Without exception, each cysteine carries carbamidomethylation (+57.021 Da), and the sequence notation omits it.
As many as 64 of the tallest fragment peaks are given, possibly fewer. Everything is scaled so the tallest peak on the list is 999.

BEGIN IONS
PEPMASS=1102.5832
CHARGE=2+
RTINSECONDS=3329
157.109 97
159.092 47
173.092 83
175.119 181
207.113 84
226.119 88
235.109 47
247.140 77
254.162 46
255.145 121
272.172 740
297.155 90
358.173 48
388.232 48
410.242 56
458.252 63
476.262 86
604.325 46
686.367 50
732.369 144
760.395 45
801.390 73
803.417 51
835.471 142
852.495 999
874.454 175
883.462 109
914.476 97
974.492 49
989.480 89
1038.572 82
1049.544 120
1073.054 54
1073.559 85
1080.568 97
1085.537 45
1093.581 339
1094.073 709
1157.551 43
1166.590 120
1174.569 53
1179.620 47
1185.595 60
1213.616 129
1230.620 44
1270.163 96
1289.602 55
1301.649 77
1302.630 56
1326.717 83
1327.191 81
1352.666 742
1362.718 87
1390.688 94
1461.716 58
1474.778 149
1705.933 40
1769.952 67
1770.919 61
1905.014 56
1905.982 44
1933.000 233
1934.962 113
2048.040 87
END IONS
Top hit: RPVVALTDWPASFVTYEPR
Conf.: 90%
Close rivals: none
PTMs: none | Theoretical neutral mass: 2203.1426 Da | Matched intensity: 58% | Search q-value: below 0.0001 | From protein: Glutathionylspermidine synthase pre-ATP-grasp-like domain-containing protein (FRAAL4656, Q0RGT8) | Residues: 197-215 | Stretches of unproven order: V3-D8, P10-E17
Fragment assignments:
y1 175.119
y2 272.172
y10 1166.590
y11 1352.666
y18 2048.040
b2 254.162
b8 852.495
b9 1038.572
b17 1933.000
y1-18 157.109
y2-17 255.145
b8-17 835.471
parent-18^2+ 1093.581
parent-17^2+ 1094.073
internal SF-28 207.113
internal SF 235.109
imm. W 159.092

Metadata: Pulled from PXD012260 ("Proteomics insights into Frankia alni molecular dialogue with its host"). Sample: Frankia alni ACN14a. The sample: strain: ACN14a. Proteins were cut into peptides with trypsin. The instrument used was Q Exactive.